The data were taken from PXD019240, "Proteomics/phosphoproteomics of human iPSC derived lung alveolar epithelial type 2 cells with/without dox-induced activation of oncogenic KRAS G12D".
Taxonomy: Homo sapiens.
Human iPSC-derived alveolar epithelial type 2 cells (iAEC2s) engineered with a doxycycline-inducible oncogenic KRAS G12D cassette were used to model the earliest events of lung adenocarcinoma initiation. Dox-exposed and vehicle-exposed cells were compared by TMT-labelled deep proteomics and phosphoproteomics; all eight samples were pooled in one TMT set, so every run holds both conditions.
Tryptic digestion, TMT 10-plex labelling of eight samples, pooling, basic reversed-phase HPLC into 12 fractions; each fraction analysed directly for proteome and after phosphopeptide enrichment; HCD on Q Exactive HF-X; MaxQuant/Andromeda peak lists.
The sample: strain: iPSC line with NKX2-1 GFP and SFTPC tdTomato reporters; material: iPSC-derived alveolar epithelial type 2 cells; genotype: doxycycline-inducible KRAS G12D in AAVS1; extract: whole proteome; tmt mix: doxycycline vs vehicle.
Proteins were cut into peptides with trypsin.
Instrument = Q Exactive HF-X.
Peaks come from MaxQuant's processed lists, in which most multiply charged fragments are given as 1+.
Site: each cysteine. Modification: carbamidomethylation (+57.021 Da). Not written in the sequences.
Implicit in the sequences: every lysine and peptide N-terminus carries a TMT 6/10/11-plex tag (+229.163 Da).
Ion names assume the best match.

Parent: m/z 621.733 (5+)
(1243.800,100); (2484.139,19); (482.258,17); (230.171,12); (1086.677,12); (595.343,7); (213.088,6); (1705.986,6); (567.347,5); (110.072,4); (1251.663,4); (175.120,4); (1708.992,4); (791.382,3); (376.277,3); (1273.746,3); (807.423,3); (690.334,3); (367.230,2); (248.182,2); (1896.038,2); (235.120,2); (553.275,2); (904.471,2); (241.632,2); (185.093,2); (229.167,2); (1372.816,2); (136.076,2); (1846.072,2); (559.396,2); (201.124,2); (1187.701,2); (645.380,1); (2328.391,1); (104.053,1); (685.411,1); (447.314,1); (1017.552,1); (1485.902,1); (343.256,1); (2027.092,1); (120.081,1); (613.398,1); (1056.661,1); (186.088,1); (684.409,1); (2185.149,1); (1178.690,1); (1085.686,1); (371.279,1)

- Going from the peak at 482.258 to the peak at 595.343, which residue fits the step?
  Gap of 113.085 observed, consistent with residue mass 113.084 for leucine or isoleucine (L/I).

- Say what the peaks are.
  175.120 y1 +R, 553.275 y5, 690.334 y6 +H, 791.382 y7 +T, 904.471 y8 +I, 1017.552 y9 +L, 1251.663 y11 +PH, 1896.038 y15, 2027.092 y16 +M, 2185.149 y18 +GT, 367.230 b1 +H, 482.258 b2 +D, 241.632 b2++, 595.343 b3 +I, 807.423 b5 +PD, 567.347 a3, 645.380 int. SEAK, 104.053 immonium M, 110.072 immonium H, 120.081 immonium F, 230.171 whole tag

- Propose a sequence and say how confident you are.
  HDIPDLGTMSEAKPHLITHGFSSR (very high, 99%)